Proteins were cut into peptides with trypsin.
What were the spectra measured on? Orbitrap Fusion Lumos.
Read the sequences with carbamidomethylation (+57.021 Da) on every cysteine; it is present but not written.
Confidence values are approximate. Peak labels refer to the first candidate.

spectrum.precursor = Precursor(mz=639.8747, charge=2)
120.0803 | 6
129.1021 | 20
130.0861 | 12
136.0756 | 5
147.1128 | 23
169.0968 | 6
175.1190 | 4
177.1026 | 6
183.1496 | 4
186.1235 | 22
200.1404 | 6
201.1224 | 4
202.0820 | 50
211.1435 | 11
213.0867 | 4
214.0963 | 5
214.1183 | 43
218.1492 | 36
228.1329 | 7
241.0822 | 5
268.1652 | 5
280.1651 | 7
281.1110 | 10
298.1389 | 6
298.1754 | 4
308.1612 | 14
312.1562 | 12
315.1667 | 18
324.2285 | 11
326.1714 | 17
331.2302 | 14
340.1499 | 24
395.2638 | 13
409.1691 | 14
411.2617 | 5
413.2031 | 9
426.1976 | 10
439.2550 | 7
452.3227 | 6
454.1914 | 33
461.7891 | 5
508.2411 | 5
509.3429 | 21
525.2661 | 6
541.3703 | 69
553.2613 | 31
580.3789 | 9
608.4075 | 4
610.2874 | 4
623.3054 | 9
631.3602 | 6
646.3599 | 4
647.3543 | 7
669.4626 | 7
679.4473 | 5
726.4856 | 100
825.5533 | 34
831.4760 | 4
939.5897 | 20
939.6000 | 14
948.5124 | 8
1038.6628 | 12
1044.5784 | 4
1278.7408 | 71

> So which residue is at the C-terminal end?
K, that is, lysine.

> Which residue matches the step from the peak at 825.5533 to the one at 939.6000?
The gap comes to 114.0467. The residue that fits is asparagine (N), residue mass 114.0429.

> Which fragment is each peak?
147.1128 y1 +K
218.1492 y2 +A
331.2302 y3 +I
541.3703 y5 +PL
669.4626 y6 +K
726.4856 y7 +G
825.5533 y8 +V
939.6000 y9 +N
1038.6628 y10 +V
241.0822 b2 +[-17.0265]-QE
340.1499 b3 +V
454.1914 b4 +N
553.2613 b5 +V
610.2874 b6 +G
948.5124 b9 +KPL
129.1021 y1-H2O
130.0861 y1-NH3
200.1404 y2-H2O
201.1224 y2-NH3
461.7891 y9-NH3++
1044.5784 b10-NH3
213.0867 a2
312.1562 a3
426.1976 a4
525.2661 a5
631.3602 precursor-NH3++
1278.7408 precursor
183.1496 internal-PL-CO
186.1235 internal-GK
211.1435 internal-PL
214.1183 internal-VN
324.2285 internal-PLI
395.2638 internal-PLIA
452.3227 internal-KPLI

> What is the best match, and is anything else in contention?
1. [-17.0265]-QEVNVGKPLIAK (prob. 99%)